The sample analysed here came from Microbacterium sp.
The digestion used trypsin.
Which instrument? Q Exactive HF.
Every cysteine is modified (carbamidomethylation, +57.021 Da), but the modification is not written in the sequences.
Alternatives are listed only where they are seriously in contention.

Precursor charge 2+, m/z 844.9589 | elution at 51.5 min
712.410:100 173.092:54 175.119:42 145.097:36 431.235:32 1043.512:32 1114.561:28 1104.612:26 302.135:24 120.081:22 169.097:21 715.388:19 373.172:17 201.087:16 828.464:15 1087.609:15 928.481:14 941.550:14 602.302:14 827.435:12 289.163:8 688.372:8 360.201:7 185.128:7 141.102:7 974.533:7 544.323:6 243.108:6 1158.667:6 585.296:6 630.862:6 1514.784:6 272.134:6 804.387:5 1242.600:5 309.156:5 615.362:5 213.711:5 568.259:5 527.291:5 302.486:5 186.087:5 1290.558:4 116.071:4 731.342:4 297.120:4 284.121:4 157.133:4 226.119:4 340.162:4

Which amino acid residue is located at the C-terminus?
Arginine, R.

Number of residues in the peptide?
15 residues in total.

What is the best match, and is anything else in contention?
LAEDRYLIIANAGNR
Est. probability: 0.99

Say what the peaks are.
157.133  a2
175.119  y1
185.128  b2
243.108  internal NAG
272.134  y2-NH3
289.163  y2
431.235  b7 2+
585.296  b5
602.302  y6
630.862  y11 2+
688.372  y12 2+
715.388  y7
731.342  b6-NH3
828.464  y8
941.550  y9
974.533  b8
1087.609  b9
1104.612  y10
1158.667  b10
1514.784  b14
Likely also present: TAEAPAGTTTGFANQADTDPAIAANR, 3+, precursor 844.74. Ions: b2 173.092, b3 302.135, y3 360.201, b4 373.172, y5 544.323, y7 712.410, y8 827.435, y9 928.481, y10 1043.512, y12 1242.600